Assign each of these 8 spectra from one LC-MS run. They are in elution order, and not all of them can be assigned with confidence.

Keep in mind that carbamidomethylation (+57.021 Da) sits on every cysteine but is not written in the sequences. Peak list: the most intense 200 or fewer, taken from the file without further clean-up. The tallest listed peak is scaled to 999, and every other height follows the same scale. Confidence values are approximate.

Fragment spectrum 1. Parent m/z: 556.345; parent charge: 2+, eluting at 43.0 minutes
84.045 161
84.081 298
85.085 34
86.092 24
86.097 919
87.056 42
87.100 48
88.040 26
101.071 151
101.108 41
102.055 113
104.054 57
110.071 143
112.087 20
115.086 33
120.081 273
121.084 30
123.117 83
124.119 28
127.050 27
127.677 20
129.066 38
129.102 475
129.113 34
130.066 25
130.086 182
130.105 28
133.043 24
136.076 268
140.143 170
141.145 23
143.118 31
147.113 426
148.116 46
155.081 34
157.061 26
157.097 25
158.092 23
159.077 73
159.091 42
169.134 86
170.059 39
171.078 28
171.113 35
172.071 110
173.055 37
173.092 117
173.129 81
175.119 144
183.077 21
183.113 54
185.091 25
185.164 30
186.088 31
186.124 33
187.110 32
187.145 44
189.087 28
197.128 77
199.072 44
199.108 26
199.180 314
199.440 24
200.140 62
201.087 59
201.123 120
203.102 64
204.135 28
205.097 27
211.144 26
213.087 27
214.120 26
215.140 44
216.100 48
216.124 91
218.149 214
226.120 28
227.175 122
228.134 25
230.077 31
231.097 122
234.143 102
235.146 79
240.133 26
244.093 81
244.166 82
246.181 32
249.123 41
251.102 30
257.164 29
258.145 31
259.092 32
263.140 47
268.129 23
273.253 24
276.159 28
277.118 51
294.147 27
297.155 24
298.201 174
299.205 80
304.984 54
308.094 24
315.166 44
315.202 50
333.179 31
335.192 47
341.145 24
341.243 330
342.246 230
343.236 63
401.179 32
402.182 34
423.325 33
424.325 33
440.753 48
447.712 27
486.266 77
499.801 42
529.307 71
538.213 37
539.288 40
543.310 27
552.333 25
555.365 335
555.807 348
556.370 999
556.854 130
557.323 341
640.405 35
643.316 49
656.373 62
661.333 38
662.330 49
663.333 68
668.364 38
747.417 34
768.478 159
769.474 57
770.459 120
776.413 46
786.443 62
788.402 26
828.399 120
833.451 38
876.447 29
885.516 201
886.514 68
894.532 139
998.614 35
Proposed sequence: LIVSRPLDAK [likely]
Labelled peaks: 147.11: y1; 218.15: y2; 333.18: y3; 543.31: y5; 786.44: y7; 885.52: y8; 998.61: y9; 499.80: y9 2+; 227.18: b2; 894.53: b8; 129.10: y1-H2O; 130.09: y1-NH3; 200.14: y2-H2O; 201.12: y2-NH3; 315.17: y3-H2O; 199.18: a2; 84.08: imm K-NH3; 86.10: imm L/I; 88.04: imm D; 101.11: imm K; 112.09: imm R-NH3; 129.11: imm R; 85.09: imm K-NH3 iso1; 87.10: imm L/I iso1; 148.12: y1 iso1; 886.51: y8 iso1

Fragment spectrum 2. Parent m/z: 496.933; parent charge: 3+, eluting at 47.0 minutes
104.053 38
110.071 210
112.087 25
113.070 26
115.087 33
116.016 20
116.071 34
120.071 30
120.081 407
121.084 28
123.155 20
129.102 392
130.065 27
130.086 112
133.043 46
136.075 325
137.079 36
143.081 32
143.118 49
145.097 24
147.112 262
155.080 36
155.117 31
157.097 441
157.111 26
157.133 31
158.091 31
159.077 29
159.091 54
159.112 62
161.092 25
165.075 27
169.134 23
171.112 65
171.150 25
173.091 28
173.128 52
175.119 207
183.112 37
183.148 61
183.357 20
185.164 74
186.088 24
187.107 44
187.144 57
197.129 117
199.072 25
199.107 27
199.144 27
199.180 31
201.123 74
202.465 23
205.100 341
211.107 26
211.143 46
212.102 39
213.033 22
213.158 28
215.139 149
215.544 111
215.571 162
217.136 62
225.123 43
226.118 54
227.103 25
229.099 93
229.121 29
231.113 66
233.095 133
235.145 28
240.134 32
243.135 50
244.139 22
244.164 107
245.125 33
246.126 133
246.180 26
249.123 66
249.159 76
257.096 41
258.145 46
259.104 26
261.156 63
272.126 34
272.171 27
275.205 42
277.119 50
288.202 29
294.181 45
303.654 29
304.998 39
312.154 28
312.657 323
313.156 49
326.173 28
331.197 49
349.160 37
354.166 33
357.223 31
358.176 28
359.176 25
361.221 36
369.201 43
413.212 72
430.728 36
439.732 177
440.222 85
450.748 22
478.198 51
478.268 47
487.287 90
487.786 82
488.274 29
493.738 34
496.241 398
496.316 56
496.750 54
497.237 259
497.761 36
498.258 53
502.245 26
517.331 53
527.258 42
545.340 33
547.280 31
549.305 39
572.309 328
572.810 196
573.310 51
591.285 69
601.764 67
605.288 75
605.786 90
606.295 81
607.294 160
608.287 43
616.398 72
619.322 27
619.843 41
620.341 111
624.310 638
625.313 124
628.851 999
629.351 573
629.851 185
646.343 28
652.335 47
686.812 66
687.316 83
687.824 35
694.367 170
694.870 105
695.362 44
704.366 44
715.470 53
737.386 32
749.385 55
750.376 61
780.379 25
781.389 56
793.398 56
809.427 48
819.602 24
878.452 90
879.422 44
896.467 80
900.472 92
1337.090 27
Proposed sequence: TMISRPEEAIVSR [likely]
Labelled peaks: 175.12: y1; 361.22: y3; 545.34: y5; 900.47: y8; 572.31: y10 2+; 628.85: y11 2+; 694.37: y12 2+; 233.10: b2; 158.09: y1-NH3; 244.14: y2-H2O; 245.13: y2-NH3; 619.84: y11-H2O 2+; 620.34: y11-NH3 2+; 205.10: a2; 357.22: int(ISR); 104.05: imm M; 112.09: imm R-NH3; 572.81: y10 2+ iso1; 573.31: y10 2+ iso2; 629.35: y11 2+ iso1; 629.85: y11 2+ iso2; 694.87: y12 2+ iso1

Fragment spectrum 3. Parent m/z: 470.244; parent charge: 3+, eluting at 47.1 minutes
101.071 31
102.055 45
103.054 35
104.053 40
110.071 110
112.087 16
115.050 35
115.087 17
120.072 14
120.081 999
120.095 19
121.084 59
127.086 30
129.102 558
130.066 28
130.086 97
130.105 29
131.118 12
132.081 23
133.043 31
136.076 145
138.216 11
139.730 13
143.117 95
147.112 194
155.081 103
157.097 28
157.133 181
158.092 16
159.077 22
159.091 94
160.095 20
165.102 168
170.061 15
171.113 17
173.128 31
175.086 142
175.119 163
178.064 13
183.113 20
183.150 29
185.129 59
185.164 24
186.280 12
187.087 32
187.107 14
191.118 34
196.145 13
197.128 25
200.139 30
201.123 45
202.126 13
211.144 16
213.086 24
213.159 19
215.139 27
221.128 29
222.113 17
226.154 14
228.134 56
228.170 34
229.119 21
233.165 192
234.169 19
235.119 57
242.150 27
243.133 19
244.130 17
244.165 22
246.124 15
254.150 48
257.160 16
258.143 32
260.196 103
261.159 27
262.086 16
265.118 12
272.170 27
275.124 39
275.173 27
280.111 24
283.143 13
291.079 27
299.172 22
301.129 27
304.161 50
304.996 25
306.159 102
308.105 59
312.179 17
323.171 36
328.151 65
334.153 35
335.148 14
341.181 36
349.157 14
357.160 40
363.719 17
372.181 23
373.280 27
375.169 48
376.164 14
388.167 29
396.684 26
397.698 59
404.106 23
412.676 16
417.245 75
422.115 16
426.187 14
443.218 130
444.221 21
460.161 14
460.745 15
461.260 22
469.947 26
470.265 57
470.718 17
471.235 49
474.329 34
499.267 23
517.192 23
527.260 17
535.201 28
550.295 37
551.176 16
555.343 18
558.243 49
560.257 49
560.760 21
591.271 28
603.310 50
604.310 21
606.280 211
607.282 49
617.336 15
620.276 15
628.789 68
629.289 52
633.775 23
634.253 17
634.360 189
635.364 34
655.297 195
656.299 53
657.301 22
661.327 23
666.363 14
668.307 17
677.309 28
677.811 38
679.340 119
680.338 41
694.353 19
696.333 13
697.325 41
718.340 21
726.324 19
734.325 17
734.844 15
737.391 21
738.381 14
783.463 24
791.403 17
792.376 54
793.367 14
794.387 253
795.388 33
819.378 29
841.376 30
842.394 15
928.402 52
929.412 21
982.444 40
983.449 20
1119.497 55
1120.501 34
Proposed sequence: VKPGVSWPDMHR [probable]
Labelled peaks: 175.12: y1; 312.18: y2; 443.22: y3; 222.11: y3 2+; 558.24: y4; 655.30: y5; 328.15: y5 2+; 841.38: y6; 928.40: y7; 591.27: y10 2+; 228.17: b2; 158.09: y1-NH3; 426.19: y3-NH3; 412.68: y6-NH3 2+; 211.14: b2-NH3; 183.11: b4-NH3 2+; 737.39: b7-NH3; 104.05: imm M; 110.07: imm H; 112.09: imm R-NH3; 159.09: imm W; 160.10: imm W iso1; 444.22: y3 iso1; 656.30: y5 iso1; 657.30: y5 iso2; 929.41: y7 iso1

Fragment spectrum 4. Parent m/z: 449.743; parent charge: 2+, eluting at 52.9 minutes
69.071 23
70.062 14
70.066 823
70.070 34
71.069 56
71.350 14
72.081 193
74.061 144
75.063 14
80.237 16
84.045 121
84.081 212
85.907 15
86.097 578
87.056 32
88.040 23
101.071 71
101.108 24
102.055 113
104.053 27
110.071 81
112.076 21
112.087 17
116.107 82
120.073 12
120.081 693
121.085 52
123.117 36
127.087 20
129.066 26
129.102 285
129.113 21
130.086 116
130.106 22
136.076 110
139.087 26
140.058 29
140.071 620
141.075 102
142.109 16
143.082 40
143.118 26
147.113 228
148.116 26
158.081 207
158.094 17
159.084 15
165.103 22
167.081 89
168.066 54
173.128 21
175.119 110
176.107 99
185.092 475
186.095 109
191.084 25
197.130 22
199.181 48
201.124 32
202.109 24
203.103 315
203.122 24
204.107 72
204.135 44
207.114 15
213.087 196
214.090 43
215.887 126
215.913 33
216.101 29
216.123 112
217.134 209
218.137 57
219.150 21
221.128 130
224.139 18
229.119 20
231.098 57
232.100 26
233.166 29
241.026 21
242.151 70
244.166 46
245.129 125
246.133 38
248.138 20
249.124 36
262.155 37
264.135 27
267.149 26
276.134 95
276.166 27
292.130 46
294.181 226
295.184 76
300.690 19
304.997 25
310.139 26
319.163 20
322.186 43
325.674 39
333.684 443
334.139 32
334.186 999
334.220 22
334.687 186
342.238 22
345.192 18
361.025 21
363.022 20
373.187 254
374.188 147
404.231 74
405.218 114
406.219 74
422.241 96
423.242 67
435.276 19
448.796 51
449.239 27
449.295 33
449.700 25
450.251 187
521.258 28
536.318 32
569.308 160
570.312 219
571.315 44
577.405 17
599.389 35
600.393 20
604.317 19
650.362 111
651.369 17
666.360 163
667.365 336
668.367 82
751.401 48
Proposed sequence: FTNTIFR [likely]
Labelled peaks: 175.12: y1; 322.19: y2; 435.28: y3; 536.32: y4; 650.36: y5; 751.40: y6; 249.12: b2; 158.09: y1-NH3; 221.13: a2; 74.06: imm T; 86.10: imm L/I; 87.06: imm N; 112.09: imm R-NH3; 120.08: imm F; 129.11: imm R; 75.06: imm T iso1; 121.09: imm F iso1; 651.37: y5 iso1

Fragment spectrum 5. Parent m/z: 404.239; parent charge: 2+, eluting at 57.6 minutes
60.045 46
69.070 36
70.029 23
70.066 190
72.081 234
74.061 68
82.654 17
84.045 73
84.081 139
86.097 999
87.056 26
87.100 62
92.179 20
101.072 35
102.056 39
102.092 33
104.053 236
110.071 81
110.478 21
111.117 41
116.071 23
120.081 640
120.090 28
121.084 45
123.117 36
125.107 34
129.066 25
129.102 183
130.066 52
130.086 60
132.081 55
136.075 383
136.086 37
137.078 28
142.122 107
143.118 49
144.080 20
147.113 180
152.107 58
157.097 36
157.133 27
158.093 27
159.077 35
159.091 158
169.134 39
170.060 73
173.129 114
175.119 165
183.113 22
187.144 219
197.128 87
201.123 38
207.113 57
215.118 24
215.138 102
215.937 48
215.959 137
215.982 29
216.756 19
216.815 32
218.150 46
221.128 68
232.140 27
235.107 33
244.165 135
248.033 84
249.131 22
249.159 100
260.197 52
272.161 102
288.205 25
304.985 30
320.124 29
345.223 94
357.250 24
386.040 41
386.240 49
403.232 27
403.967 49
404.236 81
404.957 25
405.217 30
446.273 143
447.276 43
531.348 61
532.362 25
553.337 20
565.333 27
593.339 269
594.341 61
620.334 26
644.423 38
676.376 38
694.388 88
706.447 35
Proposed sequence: LTFTIGR [possible]; else LTFTLGR [possible]
The sequence fits with Ile and with Leu.
Labelled peaks under the best match: 175.12: y1; 232.14: y2; 345.22: y3; 446.27: y4; 593.34: y5; 694.39: y6; 215.14: b2; 158.09: y1-NH3; 676.38: y6-H2O; 197.13: b2-H2O; 187.14: a2; 272.16: int(TIG); 74.06: imm T; 86.10: imm L/I; 120.08: imm F; 87.10: imm L/I iso1; 121.08: imm F iso1; 447.28: y4 iso1; 594.34: y5 iso1

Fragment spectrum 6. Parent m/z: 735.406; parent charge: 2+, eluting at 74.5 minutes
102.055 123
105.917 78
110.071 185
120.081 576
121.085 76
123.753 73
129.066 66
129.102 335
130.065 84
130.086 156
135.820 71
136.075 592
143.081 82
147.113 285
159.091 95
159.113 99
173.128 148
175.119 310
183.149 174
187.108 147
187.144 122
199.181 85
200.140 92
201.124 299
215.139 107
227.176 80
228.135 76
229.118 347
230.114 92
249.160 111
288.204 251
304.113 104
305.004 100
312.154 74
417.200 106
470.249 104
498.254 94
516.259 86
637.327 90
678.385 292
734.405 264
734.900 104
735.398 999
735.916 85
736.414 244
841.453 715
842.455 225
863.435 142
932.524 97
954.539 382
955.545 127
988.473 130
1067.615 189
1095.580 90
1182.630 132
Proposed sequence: VSTDLIYYQVIR [confident]
Labelled peaks: 175.12: y1; 288.20: y2; 678.39: y5; 841.45: y6; 954.54: y7; 1067.62: y8; 1182.63: y9; 187.11: b2; 516.26: b5; 498.25: b5-H2O; 159.11: a2; 735.40: prec 2+; 304.11: int(STD); 136.08: imm Y; 842.46: y6 iso1; 955.55: y7 iso1

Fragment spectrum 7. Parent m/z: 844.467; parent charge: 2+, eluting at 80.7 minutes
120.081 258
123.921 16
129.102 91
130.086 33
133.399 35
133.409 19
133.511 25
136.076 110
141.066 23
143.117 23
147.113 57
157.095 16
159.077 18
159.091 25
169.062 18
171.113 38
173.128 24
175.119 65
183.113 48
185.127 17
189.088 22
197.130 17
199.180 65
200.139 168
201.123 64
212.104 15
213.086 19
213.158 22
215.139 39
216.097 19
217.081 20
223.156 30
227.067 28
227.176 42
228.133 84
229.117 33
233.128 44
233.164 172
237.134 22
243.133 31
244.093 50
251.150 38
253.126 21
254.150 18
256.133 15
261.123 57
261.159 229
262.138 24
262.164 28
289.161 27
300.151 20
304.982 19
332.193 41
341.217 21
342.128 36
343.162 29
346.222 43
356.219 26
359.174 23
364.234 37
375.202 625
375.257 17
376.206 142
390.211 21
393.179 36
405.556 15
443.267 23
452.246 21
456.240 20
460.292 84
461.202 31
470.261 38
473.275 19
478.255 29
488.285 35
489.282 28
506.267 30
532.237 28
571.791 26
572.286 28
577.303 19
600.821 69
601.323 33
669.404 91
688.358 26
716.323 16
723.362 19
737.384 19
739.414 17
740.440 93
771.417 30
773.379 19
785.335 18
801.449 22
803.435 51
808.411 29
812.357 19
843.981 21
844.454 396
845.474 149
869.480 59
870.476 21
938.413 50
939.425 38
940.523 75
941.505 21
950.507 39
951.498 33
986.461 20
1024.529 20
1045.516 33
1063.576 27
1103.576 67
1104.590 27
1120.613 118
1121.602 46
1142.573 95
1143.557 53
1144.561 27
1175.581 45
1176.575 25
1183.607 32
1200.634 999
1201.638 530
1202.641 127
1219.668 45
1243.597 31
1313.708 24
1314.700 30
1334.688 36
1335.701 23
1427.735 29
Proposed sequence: FLNIPYAEAPVGQLR [confident]
Labelled peaks: 175.12: y1; 669.40: y6; 740.44: y7; 869.48: y8; 940.52: y9; 1103.58: y10; 1200.63: y11; 600.82: y11 2+; 1313.71: y12; 261.16: b2; 375.20: b3; 488.29: b4; 1183.61: y11-NH3; 233.16: a2; 460.29: a4; 844.45: prec 2+; 129.10: int(VG-CO); 157.10: int(VG); 197.13: int(PV); 200.14: int(LN-CO); 228.13: int(LN); 233.13: int(PY-CO); 254.15: int(PVG); 261.12: int(PY); 341.22: int(LNI); 461.20: int(PYAE); 532.24: int(PYAEA); 120.08: imm F; 136.08: imm Y; 262.16: b2 iso1; 376.21: b3 iso1; 601.32: y11 2+ iso1; 1104.59: y10 iso1; 1201.64: y11 iso1; 1202.64: y11 iso2

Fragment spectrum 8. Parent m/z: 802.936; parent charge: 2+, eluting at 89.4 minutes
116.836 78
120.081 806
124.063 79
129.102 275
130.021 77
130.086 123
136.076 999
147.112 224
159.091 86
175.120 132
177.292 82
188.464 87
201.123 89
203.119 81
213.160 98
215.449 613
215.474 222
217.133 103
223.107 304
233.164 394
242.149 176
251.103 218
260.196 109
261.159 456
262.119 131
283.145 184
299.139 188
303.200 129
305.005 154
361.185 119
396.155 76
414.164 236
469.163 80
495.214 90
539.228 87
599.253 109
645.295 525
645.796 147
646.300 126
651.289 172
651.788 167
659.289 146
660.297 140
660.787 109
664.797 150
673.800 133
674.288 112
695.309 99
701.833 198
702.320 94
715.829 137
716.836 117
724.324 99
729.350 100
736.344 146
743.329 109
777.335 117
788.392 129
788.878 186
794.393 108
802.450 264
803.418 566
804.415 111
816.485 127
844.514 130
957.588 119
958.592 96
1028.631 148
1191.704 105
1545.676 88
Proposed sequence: SYYYAIIDLTVVGK [probable]
Labelled peaks: 147.11: y1; 303.20: y3; 844.51: y8; 957.59: y9; 1028.63: y10; 1191.70: y11; 251.10: b2; 414.16: b3; 129.10: y1-H2O; 130.09: y1-NH3; 396.16: b3-H2O; 743.33: b6-H2O; 223.11: a2; 136.08: imm Y; 958.59: y9 iso1

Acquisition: Proteolysis was carried out with trypsin. The instrument in this experiment was Q Exactive HF-X; ions were fragmented by HCD.